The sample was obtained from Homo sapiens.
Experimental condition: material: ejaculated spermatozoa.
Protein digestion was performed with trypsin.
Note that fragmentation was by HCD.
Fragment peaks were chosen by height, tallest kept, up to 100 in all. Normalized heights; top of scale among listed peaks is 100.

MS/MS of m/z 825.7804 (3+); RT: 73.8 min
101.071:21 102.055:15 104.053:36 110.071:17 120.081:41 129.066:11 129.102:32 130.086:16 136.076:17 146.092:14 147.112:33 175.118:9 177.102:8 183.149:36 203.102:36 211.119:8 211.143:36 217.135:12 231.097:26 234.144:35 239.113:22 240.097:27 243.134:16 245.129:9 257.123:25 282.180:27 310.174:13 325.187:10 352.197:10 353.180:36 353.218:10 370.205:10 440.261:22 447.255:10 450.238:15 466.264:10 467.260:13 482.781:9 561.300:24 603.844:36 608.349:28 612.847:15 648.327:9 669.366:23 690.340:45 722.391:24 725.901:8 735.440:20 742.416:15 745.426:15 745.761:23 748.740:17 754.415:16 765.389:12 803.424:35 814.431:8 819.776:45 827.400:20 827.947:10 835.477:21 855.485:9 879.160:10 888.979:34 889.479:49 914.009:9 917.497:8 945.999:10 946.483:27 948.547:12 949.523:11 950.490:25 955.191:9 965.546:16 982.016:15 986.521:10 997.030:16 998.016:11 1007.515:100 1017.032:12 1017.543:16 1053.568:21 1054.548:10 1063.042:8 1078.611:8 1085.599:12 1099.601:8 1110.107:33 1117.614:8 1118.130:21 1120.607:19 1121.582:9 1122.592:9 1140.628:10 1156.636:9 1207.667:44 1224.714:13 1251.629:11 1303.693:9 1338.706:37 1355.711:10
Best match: QQLLTLRELEMIGFIENNVSK, probability 99%
Formula: C109H183N29O34S
Monoisotopic mass: 2474.3203 Da
Backbone bonds with an ion: 14 of 20
Organism: Homo sapiens
Observed mass: 2474.319 Da
Residues the ladder does not order: L6-E10, N18-V19
Assigned peaks: 1007.515 y9 | 690.340 y6 | 819.776 precursor-H2O+++ | 1207.667 b10-NH3 | 120.081 immonium F | 1338.706 b11-NH3 | 353.180 b3-NH3 | 104.053 immonium M | 603.844 b10-H2O++ | 803.424 y7 | 234.144 y2 | 147.112 y1 | 1110.107 y19++ | 129.102 y1-H2O | 240.097 b2-NH3 | 946.483 y16++ | 950.490 y8 | 257.123 b2 | 561.300 y5 | 669.366 b11-H2O++ | 239.113 b2-H2O | 1053.568 y18++ | 101.071 a1 | 1120.607 y10 | 997.030 y17++ | 754.415 b13-H2O++ | 243.134 internal EL | 965.546 b8-NH3 | 130.086 y1-NH3 | 612.847 b10++ | 102.055 immonium E | 1224.714 b10 | 217.135 internal MI-CO | 949.523 b16-NH3++ | 1251.629 y11 | 352.197 b3-H2O | 447.255 y4 | 1355.711 b11 | 466.264 b4-NH3 | 370.205 b3 | 827.947 b14-H2O++ | 245.129 internal MI | 1121.582 b19++ | 482.781 b8-H2O++ | 1063.042 b18-H2O++ | 725.901 b12-H2O++ | 1078.611 b9-NH3